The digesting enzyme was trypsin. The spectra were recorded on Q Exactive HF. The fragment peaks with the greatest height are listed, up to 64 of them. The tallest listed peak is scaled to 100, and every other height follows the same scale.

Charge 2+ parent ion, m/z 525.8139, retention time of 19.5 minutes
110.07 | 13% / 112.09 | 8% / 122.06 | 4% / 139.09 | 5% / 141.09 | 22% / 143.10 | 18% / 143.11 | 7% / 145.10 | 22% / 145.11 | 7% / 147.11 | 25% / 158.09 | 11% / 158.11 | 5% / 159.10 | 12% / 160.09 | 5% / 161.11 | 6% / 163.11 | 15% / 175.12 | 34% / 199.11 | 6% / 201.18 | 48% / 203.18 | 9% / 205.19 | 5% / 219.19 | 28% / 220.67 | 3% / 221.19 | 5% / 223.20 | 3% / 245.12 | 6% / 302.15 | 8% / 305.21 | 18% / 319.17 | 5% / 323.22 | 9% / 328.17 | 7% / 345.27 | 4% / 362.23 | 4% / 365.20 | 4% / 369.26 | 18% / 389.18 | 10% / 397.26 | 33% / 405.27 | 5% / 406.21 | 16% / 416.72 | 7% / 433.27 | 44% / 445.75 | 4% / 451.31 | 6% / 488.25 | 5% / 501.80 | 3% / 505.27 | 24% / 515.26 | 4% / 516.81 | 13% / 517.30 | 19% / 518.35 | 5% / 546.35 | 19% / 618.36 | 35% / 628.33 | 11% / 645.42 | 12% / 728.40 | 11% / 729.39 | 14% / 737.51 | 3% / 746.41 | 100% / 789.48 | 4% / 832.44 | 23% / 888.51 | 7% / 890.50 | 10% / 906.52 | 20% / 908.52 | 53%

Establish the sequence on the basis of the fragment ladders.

Precursor m/z = 525.8139, charge = 2+, neutral mass = 1049.613 Da.

y fragments, read from the C-terminus, starting with one water and one proton (19.018):
y1 175.12: +156.10 = R
y3 319.17: +144.05 = a gap (could be G + S, in either order)
y4 406.21: +87.04 = S
y5 505.27: +99.06 = V
y6 618.36: +113.09 = L/I
Whole peptide (MH+) minus the last y ion: 432.26 = Q with the terminal +304.21

Here is the b series, read from the N-terminus and starting from a proton (1.007):
b1 433.27: +432.26 = Q with the terminal +304.21
b2 546.35: +113.08 = L/I
b3 645.42: +99.07 = V
b5 789.48: +144.06 = a gap (could be G + S, in either order)
Between the last b ion and the whole peptide (MH+ - H2O): 243.13 = a gap (could be R + S, in either order)

Across the two ladders, b 789.48 to the complement of y 319.17: 57.02 = G
Across the two ladders, b 789.48 to the complement of y 175.12: 87.03 = S

We match the spectrum to [+304.2054]-QIVSGSR, calculated mass 1049.614 Da. Note that the steps do not separate L from I.

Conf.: 95%
What each peak is: 112.09 = R-NH3 immonium, 158.09 = y1-NH3, 175.12 = y1, 245.12 = y2-NH3, 302.15 = y3-NH3, 319.17 = y3, 389.18 = y4-NH3, 406.21 = y4, 433.27 = b1, 488.25 = y5-NH3, 505.27 = y5, 516.81 = parent-H2O++, 517.30 = parent-NH3++, 518.35 = a2, 546.35 = b2, 618.36 = y6, 645.42 = b3, 789.48 = b5